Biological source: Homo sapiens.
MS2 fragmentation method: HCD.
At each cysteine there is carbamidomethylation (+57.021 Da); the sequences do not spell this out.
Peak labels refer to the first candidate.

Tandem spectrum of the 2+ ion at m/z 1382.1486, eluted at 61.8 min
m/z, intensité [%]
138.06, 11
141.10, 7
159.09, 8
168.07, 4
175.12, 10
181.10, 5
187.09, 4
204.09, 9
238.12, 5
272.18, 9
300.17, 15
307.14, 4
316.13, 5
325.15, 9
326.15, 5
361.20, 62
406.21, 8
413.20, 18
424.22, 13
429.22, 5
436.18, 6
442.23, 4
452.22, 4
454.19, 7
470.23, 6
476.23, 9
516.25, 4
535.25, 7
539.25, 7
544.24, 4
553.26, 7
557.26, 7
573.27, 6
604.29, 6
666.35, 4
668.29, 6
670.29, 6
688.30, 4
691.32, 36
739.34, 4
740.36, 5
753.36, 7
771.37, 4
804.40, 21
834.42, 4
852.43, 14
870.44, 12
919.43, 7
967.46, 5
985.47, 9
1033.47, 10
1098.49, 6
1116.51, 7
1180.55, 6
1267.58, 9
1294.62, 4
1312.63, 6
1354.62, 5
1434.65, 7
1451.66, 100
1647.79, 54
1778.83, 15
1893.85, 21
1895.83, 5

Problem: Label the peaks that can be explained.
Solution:
* 175.12 = y1
* 361.20 = y2
* 476.23 = y3
* 604.29 = y4
* 691.32 = y5
* 804.40 = y6
* 919.43 = y7
* 1033.47 = y8
* 1180.55 = y9
* 1267.58 = y10
* 1354.62 = y11
* 1451.66 = y12
* 1647.79 = y14
* 1778.83 = y15
* 1893.85 = y16
* 300.17 = b2
* 429.22 = b3
* 516.25 = b4
* 573.27 = b5
* 771.37 = b7
* 870.44 = b8
* 985.47 = b9
* 1116.51 = b10
* 1312.63 = b12
* 1434.65 = y12-NH3
* 753.36 = b7-H2O
* 852.43 = b8-H2O
* 967.46 = b9-H2O
* 1098.49 = b10-H2O
* 1294.62 = b12-H2O
* 272.18 = a2
* 316.13 = WE internal
* 413.20 = PTVD internal
* 436.18 = SSFN internal
* 544.24 = PTVDM internal
* 159.09 = immonium W

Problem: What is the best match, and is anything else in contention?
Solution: LWESGPTVDMPVPSSFNDISQDWR, probability 99%

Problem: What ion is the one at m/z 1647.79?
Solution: You are looking at y14 at m/z 1647.79, which corresponds to the last 14 residues (PVPSSFNDISQDWR), charge 1+.

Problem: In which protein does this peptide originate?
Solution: Beta-glucuronidase (GUSB, P08236), residues 68 to 91.